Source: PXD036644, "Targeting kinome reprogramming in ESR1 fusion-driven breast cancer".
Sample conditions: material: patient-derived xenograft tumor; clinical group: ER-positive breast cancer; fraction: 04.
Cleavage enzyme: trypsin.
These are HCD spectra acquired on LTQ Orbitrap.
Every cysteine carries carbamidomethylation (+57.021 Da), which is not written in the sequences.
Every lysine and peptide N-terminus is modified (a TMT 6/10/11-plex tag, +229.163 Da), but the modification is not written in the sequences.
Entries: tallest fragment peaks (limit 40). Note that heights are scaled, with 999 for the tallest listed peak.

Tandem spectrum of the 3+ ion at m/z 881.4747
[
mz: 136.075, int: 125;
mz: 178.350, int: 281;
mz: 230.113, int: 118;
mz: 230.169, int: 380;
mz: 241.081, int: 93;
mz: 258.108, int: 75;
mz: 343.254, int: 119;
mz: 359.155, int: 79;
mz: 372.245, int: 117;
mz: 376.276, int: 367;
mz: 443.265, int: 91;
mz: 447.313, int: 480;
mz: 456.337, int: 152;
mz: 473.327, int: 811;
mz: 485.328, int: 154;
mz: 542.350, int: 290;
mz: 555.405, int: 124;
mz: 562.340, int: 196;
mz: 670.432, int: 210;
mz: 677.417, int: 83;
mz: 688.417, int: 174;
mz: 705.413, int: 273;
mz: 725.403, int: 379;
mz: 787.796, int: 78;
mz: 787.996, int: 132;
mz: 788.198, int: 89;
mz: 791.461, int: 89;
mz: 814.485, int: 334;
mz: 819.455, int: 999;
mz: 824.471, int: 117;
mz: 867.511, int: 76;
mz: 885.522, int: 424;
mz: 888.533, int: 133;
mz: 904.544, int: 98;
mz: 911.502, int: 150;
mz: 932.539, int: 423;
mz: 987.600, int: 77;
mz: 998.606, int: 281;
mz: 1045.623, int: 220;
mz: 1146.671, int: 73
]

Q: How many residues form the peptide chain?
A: The peptide is 20 residues long.

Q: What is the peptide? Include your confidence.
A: AALGYNILTQEEAQSVYDAK
Estimated probability: 99%

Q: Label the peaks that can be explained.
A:
- 819.455: b6
- 447.313: y2
- 932.539: b7
- 230.169: intact tag
- 725.403: y4
- 376.276: y1
- 542.350: b4
- 705.413: b5
- 1045.623: b8
- 562.340: y3
- 485.328: b3
- 911.502: y6
- 136.075: imm(Y)
- 230.113: int(TQ)
- 372.245: b2
- 824.471: y5
- 904.544: a7
- 791.461: a6
- 677.417: a5
- 359.155: int(TQE)
- 258.108: int(QE)
- 1146.671: b9